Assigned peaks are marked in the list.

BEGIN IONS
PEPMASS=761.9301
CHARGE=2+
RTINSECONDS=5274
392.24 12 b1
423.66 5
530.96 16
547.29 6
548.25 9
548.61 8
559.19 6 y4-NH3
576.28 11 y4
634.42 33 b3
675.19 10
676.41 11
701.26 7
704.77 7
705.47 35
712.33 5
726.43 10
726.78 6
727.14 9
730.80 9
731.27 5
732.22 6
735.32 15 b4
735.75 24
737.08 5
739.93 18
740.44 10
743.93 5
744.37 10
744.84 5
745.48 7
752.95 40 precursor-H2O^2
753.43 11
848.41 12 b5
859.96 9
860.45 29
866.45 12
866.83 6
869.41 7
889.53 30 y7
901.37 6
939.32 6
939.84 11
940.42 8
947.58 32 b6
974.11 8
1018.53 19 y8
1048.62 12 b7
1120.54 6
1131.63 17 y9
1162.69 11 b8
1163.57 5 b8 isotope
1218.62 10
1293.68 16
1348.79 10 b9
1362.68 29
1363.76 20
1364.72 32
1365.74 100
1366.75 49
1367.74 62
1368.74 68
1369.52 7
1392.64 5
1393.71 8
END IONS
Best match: (+304.21)-SLETLVTNWR
How sure: 0.99
Other contenders: n/a
PTMs: a TMTpro tag on the N-terminus
Molecular formula: C62[13C]7H112N16[15N]2O20
Theoretical neutral mass: 1521.8476 Da
Matched intensity: 25%
Bonds covered: 9 of 9
Protein match: Isomerase (KY5_7846c, A0A291QMZ6)
Residues: 319-328
Species: Streptomyces formicae
Precursor neutral mass: 1521.846 Da
Stretches of unproven order: none

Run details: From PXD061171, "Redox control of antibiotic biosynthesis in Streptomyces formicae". Sampled organism(s): Streptomyces formicae. The sample: material: whole-cell biomass; medium: SFM agar; time: 5 days growth. Proteolysis was carried out with trypsin. MS/MS on Orbitrap Eclipse, fragmentation by CID. Fragment tolerance: 0.5 m/z.